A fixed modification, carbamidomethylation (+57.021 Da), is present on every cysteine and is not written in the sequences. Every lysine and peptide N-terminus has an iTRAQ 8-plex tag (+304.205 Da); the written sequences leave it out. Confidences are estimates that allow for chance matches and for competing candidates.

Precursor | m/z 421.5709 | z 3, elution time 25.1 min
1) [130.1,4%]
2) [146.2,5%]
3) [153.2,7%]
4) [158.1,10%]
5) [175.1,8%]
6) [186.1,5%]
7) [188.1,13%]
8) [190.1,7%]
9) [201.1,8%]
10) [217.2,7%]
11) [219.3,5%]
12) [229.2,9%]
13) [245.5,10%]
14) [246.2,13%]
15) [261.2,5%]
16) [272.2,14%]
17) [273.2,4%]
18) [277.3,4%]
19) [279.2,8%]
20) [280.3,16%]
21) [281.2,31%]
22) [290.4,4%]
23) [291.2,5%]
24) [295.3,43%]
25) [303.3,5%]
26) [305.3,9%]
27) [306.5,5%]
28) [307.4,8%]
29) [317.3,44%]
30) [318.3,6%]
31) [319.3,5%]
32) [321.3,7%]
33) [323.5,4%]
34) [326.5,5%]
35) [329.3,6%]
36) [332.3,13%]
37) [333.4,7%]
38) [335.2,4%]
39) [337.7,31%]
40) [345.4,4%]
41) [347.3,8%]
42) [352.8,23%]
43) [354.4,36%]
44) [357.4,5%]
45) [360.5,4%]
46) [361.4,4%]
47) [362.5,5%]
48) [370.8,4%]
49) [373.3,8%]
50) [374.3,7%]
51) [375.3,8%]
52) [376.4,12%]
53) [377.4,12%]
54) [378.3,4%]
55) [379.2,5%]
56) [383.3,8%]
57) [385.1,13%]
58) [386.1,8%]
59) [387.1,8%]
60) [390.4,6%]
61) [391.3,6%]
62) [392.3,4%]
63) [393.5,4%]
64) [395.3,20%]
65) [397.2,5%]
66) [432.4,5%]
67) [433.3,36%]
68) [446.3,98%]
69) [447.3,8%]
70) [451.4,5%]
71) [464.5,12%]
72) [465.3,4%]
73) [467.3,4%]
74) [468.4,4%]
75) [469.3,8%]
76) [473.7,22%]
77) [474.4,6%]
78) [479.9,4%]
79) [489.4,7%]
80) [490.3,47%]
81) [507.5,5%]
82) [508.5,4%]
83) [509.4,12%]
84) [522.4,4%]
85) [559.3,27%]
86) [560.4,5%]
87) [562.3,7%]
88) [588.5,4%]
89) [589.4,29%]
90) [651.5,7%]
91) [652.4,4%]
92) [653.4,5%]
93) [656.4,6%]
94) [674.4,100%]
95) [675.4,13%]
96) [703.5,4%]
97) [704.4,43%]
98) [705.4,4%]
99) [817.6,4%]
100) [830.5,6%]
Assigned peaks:
| m/z | ion |
|---|---|
| 175.1 | y1 |
| 246.2 | y2 |
| 317.3 | y3 |
| 446.3 | y4 |
| 559.3 | y5 |
| 280.3 | y5²⁺ |
| 674.4 | y6 |
| 337.7 | y6²⁺ |
| 830.5 | y8 |
| 433.3 | b1 |
| 490.3 | b2 |
| 589.4 | b3 |
| 295.3 | b3²⁺ |
| 704.4 | b4 |
| 352.8 | b4²⁺ |
| 817.6 | b5 |
| 473.7 | b6²⁺ |
| 509.4 | b7²⁺ |
| 158.1 | y1-NH3 |
| 229.2 | y2-NH3 |
| 447.3 | y4 iso1 |
| 560.4 | y5 iso1 |
| 675.4 | y6 iso1 |
| 705.4 | b4 iso1 |
Likeliest peptide: QGVDIEAAR
Probability correct: 99%
Chemical formula: C46[13C]7H91N16[15N]O18
Precursor mass error: -1.9 ppm
Share of listed intensity explained: 54%
Bond coverage: 8 of 8
Source protein: Protein phosphatase 1 regulatory subunit 12A (Ppp1r12a, Q10728)
Precursor neutral mass: 1261.691 Da
Residues the ladder does not order: none

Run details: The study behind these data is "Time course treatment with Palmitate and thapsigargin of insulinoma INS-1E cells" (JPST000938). The material is from Rattus rattus. Recorded for this sample: material: INS-1E insulinoma cells; strain: INS-1E. The proteins underwent trypsin digestion. Fragmentation by CID; spectra measured on LTQ Orbitrap Velos. Fragment tolerance: 0.5 m/z.